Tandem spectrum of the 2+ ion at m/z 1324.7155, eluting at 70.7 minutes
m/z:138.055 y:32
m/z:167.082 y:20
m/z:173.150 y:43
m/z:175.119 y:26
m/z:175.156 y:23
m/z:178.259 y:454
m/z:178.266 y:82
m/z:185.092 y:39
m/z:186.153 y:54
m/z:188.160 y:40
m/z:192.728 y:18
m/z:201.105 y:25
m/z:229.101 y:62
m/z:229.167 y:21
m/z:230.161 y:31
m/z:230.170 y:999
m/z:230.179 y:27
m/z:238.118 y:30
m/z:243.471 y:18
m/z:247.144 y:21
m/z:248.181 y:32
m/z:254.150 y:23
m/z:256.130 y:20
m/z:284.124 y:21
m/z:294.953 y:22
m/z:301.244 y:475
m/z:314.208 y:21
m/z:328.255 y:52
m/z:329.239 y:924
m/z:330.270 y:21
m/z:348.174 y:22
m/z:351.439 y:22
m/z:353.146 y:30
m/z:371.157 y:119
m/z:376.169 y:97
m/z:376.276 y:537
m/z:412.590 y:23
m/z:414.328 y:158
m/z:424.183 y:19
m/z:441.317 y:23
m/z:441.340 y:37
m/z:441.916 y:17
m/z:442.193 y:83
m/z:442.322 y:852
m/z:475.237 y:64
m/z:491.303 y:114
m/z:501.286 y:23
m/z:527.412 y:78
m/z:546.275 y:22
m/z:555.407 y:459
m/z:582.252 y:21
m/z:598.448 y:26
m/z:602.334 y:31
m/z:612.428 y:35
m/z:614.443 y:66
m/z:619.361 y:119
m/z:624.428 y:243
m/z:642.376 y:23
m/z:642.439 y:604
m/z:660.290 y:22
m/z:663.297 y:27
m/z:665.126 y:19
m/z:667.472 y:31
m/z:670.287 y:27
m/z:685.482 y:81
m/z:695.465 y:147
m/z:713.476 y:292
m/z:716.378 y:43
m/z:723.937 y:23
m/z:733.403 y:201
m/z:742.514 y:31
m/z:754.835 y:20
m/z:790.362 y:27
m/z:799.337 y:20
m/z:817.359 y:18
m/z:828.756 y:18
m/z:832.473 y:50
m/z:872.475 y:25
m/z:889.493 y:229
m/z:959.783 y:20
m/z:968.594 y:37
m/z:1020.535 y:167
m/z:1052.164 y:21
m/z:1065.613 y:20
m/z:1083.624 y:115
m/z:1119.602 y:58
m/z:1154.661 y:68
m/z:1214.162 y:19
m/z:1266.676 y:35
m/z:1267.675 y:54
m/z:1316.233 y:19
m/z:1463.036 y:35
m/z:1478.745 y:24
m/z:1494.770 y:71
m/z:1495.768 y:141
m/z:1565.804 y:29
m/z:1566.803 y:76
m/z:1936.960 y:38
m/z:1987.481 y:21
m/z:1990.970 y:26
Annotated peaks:
m/z 376.276: y1 +K[+229.1629]
m/z 491.303: y2 +D
m/z 619.361: y3 +Q
m/z 733.403: y4 +N
m/z 832.473: y5 +V
m/z 889.493: y6 +G
m/z 1020.535: y7 +M
m/z 1119.602: y8 +V
m/z 1266.676: y9 +F
m/z 1494.770: y11 +PM
m/z 1565.804: y12 +A
m/z 329.239: b1 +[+229.1629]-V
m/z 442.322: b2 +I
m/z 555.407: b3 +I
m/z 642.439: b4 +S
m/z 713.476: b5 +A
m/z 968.594: b8 +PSA
m/z 1083.624: b9 +D
m/z 1154.661: b10 +A
m/z 602.334: y3-NH3
m/z 716.378: y4-NH3
m/z 872.475: y6-NH3
m/z 624.428: b4-H2O
m/z 695.465: b5-H2O
m/z 1065.613: b9-H2O
m/z 301.244: a1
m/z 414.328: a2
m/z 527.412: a3
m/z 614.443: a4
m/z 685.482: a5
m/z 167.082: internal PS-H2O
m/z 185.092: internal PS
m/z 201.105: internal PM-CO
m/z 229.101: internal PM
m/z 238.118: internal SAP-H2O
m/z 247.144: internal FV
m/z 256.130: internal SAP
m/z 284.124: internal DAP
m/z 314.208: internal IIS
m/z 371.157: internal PSAD
m/z 376.169: internal PMF
m/z 442.193: internal PSADA
m/z 475.237: internal PMFV
m/z 663.297: internal PMFVMG
m/z 230.170: whole tag
m/z 1267.675: y9 iso1
Best candidate: [+229.1629]-VIISAPSADAPMFVMGVNQDK[+229.1629]
Estimated probability: 99%
Also possible: none close
Monoisotopic mass: 2647.4119 Da; Matched intensity: 80%; Bonds covered: 17 of 20

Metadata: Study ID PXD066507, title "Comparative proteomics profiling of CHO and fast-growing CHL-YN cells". This one is from Cricetulus griseus. Sample conditions: tmt channels: CHO-K1-IgG cells, CHL-YN-IgG cells, lung tissue (triplicates); fraction: 24. For digestion, trypsin was used. Measured on Orbitrap Fusion Lumos (HCD).